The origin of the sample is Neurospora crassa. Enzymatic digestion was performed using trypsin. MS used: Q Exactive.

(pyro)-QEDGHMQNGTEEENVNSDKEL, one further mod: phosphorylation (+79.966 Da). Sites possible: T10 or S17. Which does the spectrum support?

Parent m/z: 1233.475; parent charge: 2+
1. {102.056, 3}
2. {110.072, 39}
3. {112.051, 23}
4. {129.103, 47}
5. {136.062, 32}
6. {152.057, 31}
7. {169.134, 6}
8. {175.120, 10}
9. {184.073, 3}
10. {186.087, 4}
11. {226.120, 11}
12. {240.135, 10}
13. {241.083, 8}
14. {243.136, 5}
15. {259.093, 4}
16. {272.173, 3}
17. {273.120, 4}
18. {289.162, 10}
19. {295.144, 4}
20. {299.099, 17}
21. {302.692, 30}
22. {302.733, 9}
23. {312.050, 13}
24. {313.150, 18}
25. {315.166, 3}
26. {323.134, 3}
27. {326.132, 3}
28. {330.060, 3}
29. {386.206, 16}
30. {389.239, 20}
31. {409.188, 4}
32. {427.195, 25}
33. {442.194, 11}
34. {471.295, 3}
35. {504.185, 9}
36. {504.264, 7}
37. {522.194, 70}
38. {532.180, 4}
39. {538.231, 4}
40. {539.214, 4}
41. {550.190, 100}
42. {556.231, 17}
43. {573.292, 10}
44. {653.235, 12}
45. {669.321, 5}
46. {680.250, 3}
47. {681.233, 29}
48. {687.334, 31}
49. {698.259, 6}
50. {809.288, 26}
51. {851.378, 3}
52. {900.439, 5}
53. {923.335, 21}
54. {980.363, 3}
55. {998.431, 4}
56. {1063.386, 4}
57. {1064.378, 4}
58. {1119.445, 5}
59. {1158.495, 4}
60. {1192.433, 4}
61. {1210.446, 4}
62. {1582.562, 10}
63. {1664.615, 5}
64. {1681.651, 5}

The site turns out to be S17: (pyro)-QEDGHMQNGTEEENVNS(ph)DKEL. When tested against y8 at 998.431, b14 at 1582.562 and b15 at 1681.651, the placement at S17 holds and the placement at T10 does not.

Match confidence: very strong
Ion assignments: 102.056 is imm. E; 110.072 is imm. H; 241.083 is b2; 243.136 is y2-H2O; 259.093 is int EE; 273.120 is int NGT; 326.132 is int GHM; 389.239 is y3; 504.264 is y4; 522.194 is a5; 532.180 is b5-H2O; 550.190 is b5; 573.292 is y5-H3PO4; 653.235 is a6; 681.233 is b6; 687.334 is y6-H3PO4; 809.288 is b7; 900.439 is y8-H3PO4; 923.335 is b8; 980.363 is b9; 998.431 is y8; 1063.386 is b10-H2O; 1064.378 is b10-NH3; 1192.433 is b11-H2O; 1210.446 is b11; 1582.562 is b14; 1664.615 is b15-NH3; 1681.651 is b15